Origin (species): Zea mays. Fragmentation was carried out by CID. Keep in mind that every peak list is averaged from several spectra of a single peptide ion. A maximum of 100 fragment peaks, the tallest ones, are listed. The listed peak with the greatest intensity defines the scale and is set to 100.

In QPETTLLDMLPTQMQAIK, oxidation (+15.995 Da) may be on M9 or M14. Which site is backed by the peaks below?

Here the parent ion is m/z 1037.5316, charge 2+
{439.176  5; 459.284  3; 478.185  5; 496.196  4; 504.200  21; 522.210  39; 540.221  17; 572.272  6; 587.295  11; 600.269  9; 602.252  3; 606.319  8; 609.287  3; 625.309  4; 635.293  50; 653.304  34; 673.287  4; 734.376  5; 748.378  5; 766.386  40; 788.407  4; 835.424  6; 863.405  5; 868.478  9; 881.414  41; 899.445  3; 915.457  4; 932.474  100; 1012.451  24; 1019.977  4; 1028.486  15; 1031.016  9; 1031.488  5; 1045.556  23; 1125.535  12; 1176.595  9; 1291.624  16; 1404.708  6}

For y5 at 606.319, y8 at 932.474 and y9 at 1045.556, M14 gives a match and placement on M9 gives none. The site is M14: QPETTLLDMLPTQM[+15.9949]QAIK.

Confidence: very strong
Interpreted peaks: {"439.176": "b4-NH3", "459.284": "y4", "540.221": "b5-NH3", "602.252": "int(PTQM[+15.9949]Q)", "606.319": "y5", "653.304": "b6-NH3", "673.287": "int(PTQM[+15.9949]QA)", "734.376": "y6", "766.386": "b7-NH3", "835.424": "y7", "868.478": "y8-CH4SO", "881.414": "b8-NH3", "932.474": "y8", "1012.451": "b9-NH3", "1045.556": "y9", "1125.535": "b10-NH3", "1176.595": "y10", "1291.624": "y11", "1404.708": "y12"}